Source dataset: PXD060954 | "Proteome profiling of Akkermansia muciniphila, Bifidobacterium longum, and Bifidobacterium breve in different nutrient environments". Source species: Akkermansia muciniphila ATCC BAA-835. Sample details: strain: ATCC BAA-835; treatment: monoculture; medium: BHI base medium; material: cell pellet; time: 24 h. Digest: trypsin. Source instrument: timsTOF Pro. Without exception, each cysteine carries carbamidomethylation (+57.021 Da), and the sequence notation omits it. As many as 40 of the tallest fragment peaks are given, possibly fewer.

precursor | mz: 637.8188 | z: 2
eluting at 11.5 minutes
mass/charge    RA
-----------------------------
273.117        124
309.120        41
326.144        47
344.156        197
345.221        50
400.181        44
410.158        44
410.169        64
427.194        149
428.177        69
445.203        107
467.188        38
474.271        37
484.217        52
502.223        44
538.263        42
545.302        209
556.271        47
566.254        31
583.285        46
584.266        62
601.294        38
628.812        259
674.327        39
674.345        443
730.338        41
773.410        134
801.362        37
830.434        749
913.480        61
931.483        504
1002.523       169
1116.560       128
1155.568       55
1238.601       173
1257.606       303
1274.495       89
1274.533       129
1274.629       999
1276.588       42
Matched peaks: y3+ 345.221, y4+ 474.271, y5+ 545.302, y6+ 674.345, y7+ 773.410, y8+ 830.434, y9+ 931.483, y10+ 1002.523, y11+ 1116.560, b3+ 273.117, b4+ 344.156, b5+ 445.203, b6+ 502.223, b7+ 601.294, b8+ 730.338, b9+ 801.362, y9-H2O+ 913.480, y12-H2O+ 1155.568, b4-H2O+ 326.144, b5-H2O+ 427.194, b5-NH3+ 428.177, b6-H2O+ 484.217, b7-H2O+ 583.285, b7-NH3+ 584.266, p-H2O++ 628.812, p+ 1274.629
Candidate sequences:
- TGNATGVEAEIGR	99%
Modifications: none | Elemental formula: C51H87N17O21 | Bonds covered: 9 of 12 | Protein: Uncharacterized protein (Amuc_2160, B2UPT9) | Observed mass: 1273.623 Da